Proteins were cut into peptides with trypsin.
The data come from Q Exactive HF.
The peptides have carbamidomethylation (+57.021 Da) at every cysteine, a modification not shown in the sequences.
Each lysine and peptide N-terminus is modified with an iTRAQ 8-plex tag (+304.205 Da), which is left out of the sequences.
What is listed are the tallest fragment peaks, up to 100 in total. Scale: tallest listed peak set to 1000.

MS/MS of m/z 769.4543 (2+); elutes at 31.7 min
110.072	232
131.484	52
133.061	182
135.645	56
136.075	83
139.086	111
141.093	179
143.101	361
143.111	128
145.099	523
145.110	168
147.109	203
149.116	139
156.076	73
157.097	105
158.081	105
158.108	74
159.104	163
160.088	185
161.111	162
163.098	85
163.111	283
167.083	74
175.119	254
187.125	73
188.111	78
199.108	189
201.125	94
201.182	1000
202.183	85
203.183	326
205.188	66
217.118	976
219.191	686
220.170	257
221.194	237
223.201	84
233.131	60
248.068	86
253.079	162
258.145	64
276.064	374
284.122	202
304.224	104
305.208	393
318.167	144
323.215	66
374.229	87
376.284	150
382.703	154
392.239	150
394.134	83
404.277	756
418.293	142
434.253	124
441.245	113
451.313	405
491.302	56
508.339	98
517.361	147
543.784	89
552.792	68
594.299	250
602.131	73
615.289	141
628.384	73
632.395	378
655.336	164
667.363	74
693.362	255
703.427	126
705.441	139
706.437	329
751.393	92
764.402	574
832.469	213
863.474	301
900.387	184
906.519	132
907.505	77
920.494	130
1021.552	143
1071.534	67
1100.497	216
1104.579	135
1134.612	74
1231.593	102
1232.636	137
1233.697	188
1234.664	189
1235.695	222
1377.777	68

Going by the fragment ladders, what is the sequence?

The 2+ precursor ion, m/z 769.4543, has neutral mass 1536.894 Da.

y series (read from the C-terminus; start 19.018, water plus a proton):
y1 451.313: +432.295 = K(+304.21)
y2 508.339: +57.026 = G
y4 706.437: +198.098 = a gap (could be P + T, in either order)
y6 906.519: +200.082 = a gap (could be A + E, in either order)
y7 1021.552: +115.033 = D
Taking the last y ion from MH+ leaves 516.35 = a gap (could be L/I + V, after taking off the terminal +304.21, in either order)

We read the b series from the N-terminus, starting from a proton (1.007):
b1 404.277: +403.270 = V with the terminal +304.21
b2 517.361: +113.084 = L/I
b3 632.395: +115.034 = D
b4 703.427: +71.032 = A
b5 832.469: +129.042 = E

These steps get as far as VLDAE[198.098]GK, leaving the gaps open. L is written for L/I.

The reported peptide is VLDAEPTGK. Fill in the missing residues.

- PT: calculated 198.100, observed 198.098
Calculated mass 1536.897 Da; observed 1536.894 Da.

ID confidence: 99%
Annotated peaks: 376.284 a1, 404.277 b1, 451.313 y1, 508.339 y2, 517.361 b2, 632.395 b3, 703.427 b4, 706.437 y4, 832.469 b5, 906.519 y6, 1021.552 y7, 1134.612 y8